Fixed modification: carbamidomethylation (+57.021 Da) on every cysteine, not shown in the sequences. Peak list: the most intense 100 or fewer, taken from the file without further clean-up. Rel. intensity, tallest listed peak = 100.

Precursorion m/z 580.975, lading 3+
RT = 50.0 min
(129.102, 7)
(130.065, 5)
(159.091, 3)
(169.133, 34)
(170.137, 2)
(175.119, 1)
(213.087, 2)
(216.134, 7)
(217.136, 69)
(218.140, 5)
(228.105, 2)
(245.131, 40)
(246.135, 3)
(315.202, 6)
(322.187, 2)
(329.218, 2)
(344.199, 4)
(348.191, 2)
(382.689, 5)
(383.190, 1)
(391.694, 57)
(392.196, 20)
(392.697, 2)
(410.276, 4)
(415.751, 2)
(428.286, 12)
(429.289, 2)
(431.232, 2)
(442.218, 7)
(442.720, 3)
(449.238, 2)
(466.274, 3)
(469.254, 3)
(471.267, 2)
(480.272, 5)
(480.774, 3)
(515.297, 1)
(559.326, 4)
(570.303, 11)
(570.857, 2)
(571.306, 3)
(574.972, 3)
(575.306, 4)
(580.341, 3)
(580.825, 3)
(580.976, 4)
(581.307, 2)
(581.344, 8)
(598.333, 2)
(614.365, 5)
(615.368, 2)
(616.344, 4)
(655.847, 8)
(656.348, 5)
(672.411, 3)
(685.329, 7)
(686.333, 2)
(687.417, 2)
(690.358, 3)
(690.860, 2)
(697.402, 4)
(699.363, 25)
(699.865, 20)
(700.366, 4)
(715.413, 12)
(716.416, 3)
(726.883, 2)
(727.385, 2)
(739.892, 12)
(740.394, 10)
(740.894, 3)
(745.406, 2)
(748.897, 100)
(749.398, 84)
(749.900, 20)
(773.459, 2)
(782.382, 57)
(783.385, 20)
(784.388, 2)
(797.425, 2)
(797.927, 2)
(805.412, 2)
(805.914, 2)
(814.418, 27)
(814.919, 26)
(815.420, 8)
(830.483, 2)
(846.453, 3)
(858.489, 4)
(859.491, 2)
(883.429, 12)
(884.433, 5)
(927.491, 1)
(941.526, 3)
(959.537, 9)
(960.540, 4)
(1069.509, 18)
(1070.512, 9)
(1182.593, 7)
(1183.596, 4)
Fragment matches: 748.897 [y12^2] | 749.398 [y12^2+i] | 217.136 [a2] | 782.382 [y6] | 391.694 [y6^2] | 245.131 [b2] | 814.418 [y13^2] | 814.919 [y13^2+i] | 699.363 [y11^2] | 749.900 [y12^2+2i] | 699.865 [y11^2+i] | 392.196 [y6^2+i] | 783.385 [y6+i] | 1069.509 [y8] | 428.286 [int(VSKI)] | 883.429 [y7] | 739.892 [y12-18^2] | 570.303 [y4] | 740.394 [y12-18^2+i] | 1070.512 [y8+i] | 959.537 [b8] | 655.847 [y10^2] | 815.420 [y13^2+2i] | 685.329 [y5] | 442.218 [y7^2] | 216.134 [int(SK)] | 1182.593 [y9] | 315.202 [int(VSK)] | 656.348 [y10^2+i] | 480.272 [b8^2] | 218.140 [a2+i] | 382.689 [y6-18^2] | 884.433 [y7+i] | 700.366 [y11^2+2i] | 858.489 [b7] | 960.540 [b8+i] | 1183.596 [y9+i] | 559.326 [b5] | 575.306 [precursor-18^3+i] | 344.199 [b3] | 580.976 [precursor^3] | 672.411 [b6] | 690.358 [y11-18^2] | 246.135 [b2+i] | 574.972 [precursor-18^3] | 469.254 [y3] | 159.091 [immonium W] | 480.774 [b8^2+i] | 941.526 [b8-18] | 442.720 [y7^2+i] | 740.894 [y12-18^2+2i] | 571.306 [y4+i] | 690.860 [y11-18^2+i] | 392.697 [y6^2+2i] | 805.412 [y13-18^2] | 429.289 [int(VSKI)+i] | 213.087 [int(PD)] | 784.388 [y6+2i] | 805.914 [y13-18^2+i] | 686.333 [y5+i] | 581.307 [precursor^3+i] | 471.267 [b8-18^2] | 329.218 [int(SKI)] | 859.491 [b7+i] | 431.232 [b4] | 322.187 [y2] | 175.119 [y1] | 515.297 [int(SKIW)] | 383.190 [y6-18^2+i]
Putative IDs:
- LMVSKIWTPDTFFR (confidence 0.99)
Elemental formula: C83H125N19O20S
Theoretical neutral mass: 1739.9069 Da
Intensity explained: 86%
Bonds covered: 13 of 13
Order not fixed by the main ion series: none

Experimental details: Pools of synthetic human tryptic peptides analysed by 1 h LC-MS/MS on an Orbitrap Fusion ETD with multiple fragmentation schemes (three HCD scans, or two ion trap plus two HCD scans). Sample details: run type: standard. For these spectra the fragmentation method was HCD. The sample consists of synthetic peptides.